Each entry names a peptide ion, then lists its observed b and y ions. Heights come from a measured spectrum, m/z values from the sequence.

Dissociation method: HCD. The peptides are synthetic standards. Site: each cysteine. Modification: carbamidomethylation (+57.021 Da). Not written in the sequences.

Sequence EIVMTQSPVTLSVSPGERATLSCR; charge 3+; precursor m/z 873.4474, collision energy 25
175.119 = 10 (y1) / 243.134 = 29 (b2) / 342.202 = 27 (b3) /
473.243 = 8 (b4) / 535.266 = 5 (y4) / 573.788 = 4 (y10++) /
574.291 = 7 (b5) / 617.304 = 6 (y11++) / 710.354 = 17 (y13++) /
789.381 = 9 (b7) / 817.420 = 16 (y15++) / 915.481 = 100 (y17++) /
956.496 = 4 (b18++) / 958.997 = 97 (y18++) / 1023.026 = 49 (y19++) /
1073.550 = 84 (y20++) / 1086.550 = 5 (b10) / 1139.070 = 76 (y21++) /
1188.604 = 27 (y22++)

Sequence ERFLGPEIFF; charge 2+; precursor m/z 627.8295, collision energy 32
166.086 = 16 (y1) / 286.151 = 2 (b2) / 313.155 = 28 (y2) /
350.692 = 2 (b6++) / 415.214 = 5 (b7++) / 426.239 = 1 (y3) /
433.219 = 1 (b3) / 471.756 = 2 (b8++) / 546.303 = 6 (b4) /
603.325 = 10 (b5) / 652.334 = 1 (y5) / 700.378 = 2 (b6) /
829.420 = 100 (b7) / 942.504 = 60 (b8) / 1089.573 = 12 (b9)

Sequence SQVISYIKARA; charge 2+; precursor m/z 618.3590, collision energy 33
216.098 = 100 (b2) / 246.156 = 3 (y2) / 315.166 = 49 (b3) /
317.193 = 6 (y3) / 361.221 = 2 (y6++) / 404.737 = 7 (y7++) /
428.250 = 4 (b4) / 445.288 = 11 (y4) / 461.279 = 9 (y8++) /
510.814 = 14 (y9++) / 515.282 = 2 (b5) / 558.372 = 12 (y5) /
573.835 = 1 (b10++) / 574.843 = 2 (y10++) / 721.436 = 17 (y6) /
808.468 = 70 (y7) / 921.552 = 53 (y8) / 1020.620 = 34 (y9)

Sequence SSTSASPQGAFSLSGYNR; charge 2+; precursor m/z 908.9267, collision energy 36
175.071 = 8 (b2) / 175.119 = 23 (y1) / 289.162 = 8 (y2) /
452.225 = 7 (y3) / 509.247 = 8 (y4) / 596.279 = 19 (y5) /
709.363 = 13 (y6) / 796.395 = 25 (y7) / 943.463 = 30 (y8) /
1014.500 = 14 (y9) / 1071.522 = 57 (y10) / 1199.580 = 8 (y11) /
1296.633 = 100 (y12) / 1383.665 = 26 (y13) / 1454.702 = 9 (y14)

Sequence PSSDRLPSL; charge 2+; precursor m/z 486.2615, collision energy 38
132.102 = 3 (y1) / 185.092 = 14 (b2) / 219.134 = 3 (y2) /
272.130 = 5 (b5++) / 316.187 = 17 (y3) / 328.672 = 4 (b6++) /
377.198 = 1 (b7++) / 387.151 = 1 (b4) / 420.714 = 1 (b8++) /
429.271 = 2 (y4) / 543.252 = 12 (b5) / 585.372 = 14 (y5) /
656.336 = 9 (b6) / 700.399 = 5 (y6) / 787.431 = 37 (y7) /
840.421 = 2 (b8) / 874.463 = 100 (y8)

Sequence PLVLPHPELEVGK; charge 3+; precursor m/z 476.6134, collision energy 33
147.113 = 14 (y1) / 204.134 = 26 (y2) / 211.144 = 46 (b2) /
303.203 = 19 (y3) / 310.213 = 22 (b3) / 329.208 = 8 (b6++) /
386.216 = 45 (y7++) / 423.297 = 16 (b4) / 432.245 = 5 (y4) /
442.255 = 4 (b8++) / 454.745 = 35 (y8++) / 498.797 = 4 (b9++) /
503.272 = 78 (y9++) / 520.349 = 17 (b5) / 545.329 = 14 (y5) /
559.814 = 21 (y10++) / 563.319 = 9 (b10++) / 609.348 = 21 (y11++) /
657.408 = 8 (b6) / 665.890 = 18 (y12++) / 674.372 = 12 (y6) /
771.425 = 100 (y7) / 908.484 = 7 (y8) / 996.588 = 1 (b9) /
1005.536 = 29 (y9) / 1118.620 = 2 (y10) / 1125.630 = 4 (b10)

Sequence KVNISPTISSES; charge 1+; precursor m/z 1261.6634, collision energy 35
228.171 = 6 (b2) / 235.092 = 3 (y2) / 322.124 = 4 (y3) /
342.214 = 21 (b3) / 409.157 = 6 (y4) / 455.298 = 48 (b4) /
522.241 = 12 (y5) / 542.330 = 94 (b5) / 623.288 = 4 (y6) /
639.382 = 9 (b6) / 720.341 = 100 (y7) / 740.430 = 30 (b7) /
807.373 = 30 (y8) / 853.514 = 51 (b8) / 920.457 = 2 (y9) /
940.546 = 18 (b9) / 1027.578 = 7 (b10) / 1034.500 = 4 (y10) /
1156.621 = 15 (b11)

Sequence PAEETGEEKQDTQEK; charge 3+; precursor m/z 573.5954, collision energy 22
147.113 = 6 (y1) / 169.097 = 48 (b2) / 276.155 = 5 (y2) /
298.140 = 15 (b3) / 374.677 = 10 (y6++) / 427.182 = 9 (b4) /
438.725 = 13 (y7++) / 486.219 = 3 (b9++) / 503.246 = 55 (y8++) /
505.262 = 22 (y4) / 528.230 = 6 (b5) / 550.249 = 8 (b10++) /
585.251 = 1 (b6) / 596.278 = 12 (y10++) / 607.762 = 35 (b11++) /
620.289 = 9 (y5) / 646.802 = 22 (y11++) / 711.323 = 19 (y12++) /
714.294 = 14 (b7) / 722.315 = 2 (b13++) / 748.347 = 12 (y6) /
775.844 = 100 (y13++) / 786.837 = 6 (b14++) / 811.363 = 62 (y14++) /
843.337 = 7 (b8) / 971.432 = 4 (b9)

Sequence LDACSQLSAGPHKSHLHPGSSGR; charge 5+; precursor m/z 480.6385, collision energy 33
175.119 = 4 (y1) / 229.118 = 16 (b2) / 280.643 = 29 (y6++) /
300.155 = 8 (b3) / 349.172 = 11 (y7++) / 405.714 = 2 (y8++) /
406.204 = 4 (y4) / 433.894 = 5 (y12+++) / 460.186 = 9 (b4) /
463.226 = 15 (y5) / 466.245 = 9 (y13+++) / 474.244 = 3 (y9++) /
485.252 = 17 (y14+++) / 508.931 = 19 (y15+++) / 517.760 = 9 (y10++) /
537.941 = 56 (y16+++) / 547.218 = 3 (b5) / 560.279 = 100 (y6) /
575.636 = 23 (y17+++) / 581.807 = 9 (y11++) / 618.322 = 2 (y18+++) /
647.333 = 5 (y19+++) / 650.337 = 5 (y12++) / 675.277 = 6 (b6) /
697.338 = 10 (y7) / 698.863 = 5 (y13++) / 700.677 = 2 (y20+++) /
727.374 = 6 (y14++) / 762.893 = 4 (y15++) / 806.409 = 6 (y16++) /
810.422 = 3 (y8) / 862.951 = 3 (y17++) / 947.481 = 1 (y9) /
1034.513 = 2 (y10)